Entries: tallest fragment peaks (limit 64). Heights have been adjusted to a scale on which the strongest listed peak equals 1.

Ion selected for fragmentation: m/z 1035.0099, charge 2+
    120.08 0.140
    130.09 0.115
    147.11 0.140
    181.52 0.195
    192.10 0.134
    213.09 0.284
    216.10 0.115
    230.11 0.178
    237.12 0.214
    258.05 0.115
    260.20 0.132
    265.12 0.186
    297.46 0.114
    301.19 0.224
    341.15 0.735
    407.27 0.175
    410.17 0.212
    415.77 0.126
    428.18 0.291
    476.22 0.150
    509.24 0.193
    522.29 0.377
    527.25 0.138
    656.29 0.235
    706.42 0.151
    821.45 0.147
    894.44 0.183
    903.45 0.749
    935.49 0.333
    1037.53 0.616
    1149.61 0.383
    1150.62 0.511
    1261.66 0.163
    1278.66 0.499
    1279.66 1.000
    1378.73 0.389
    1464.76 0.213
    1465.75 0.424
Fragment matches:
147.11  y1+
260.20  y2+
407.27  y3+
522.29  y4+
706.42  y6+
821.45  y7+
935.49  y8+
1149.61  y10+
1278.66  y11+
1464.76  y13+
265.12  b2+
130.09  y1-NH3+
894.44  y16-NH3++
237.12  a2+
341.15  int(PDQ)
527.25  int(PDQSV)
656.29  int(PDQSVE)
120.08  imm F
1150.62  y10+ iso1
Candidates, best first: {"YTPDQSVELTNDAIDFLK": 0.99}
Mods: none
Mass error: +2.5 ppm
Intensity explained: 47%
Bonds covered: 11 of 17
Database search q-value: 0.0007
From protein: Mitochondrial Rho GTPase (KIW84_064048, A0A9D5A853)
Organism: Pisum sativum
Observed mass: 2068.005 Da
Stretches of unproven order: Y1-T2, P3-Q5, S6-V7, L9-T10, A13-I14

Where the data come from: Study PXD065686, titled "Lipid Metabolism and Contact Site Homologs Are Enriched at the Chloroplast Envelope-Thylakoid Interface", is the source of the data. The sample was obtained from Lathyrus oleraceus. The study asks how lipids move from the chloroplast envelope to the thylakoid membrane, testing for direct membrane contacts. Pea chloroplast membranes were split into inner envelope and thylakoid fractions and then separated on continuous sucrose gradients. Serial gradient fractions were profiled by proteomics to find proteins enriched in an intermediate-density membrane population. Sample details: material: chloroplast membrane fraction; extract: sucrose gradient membrane fraction, in-gel tryptic digest. The proteins had been digested by trypsin. The instrument in this experiment was Orbitrap Eclipse.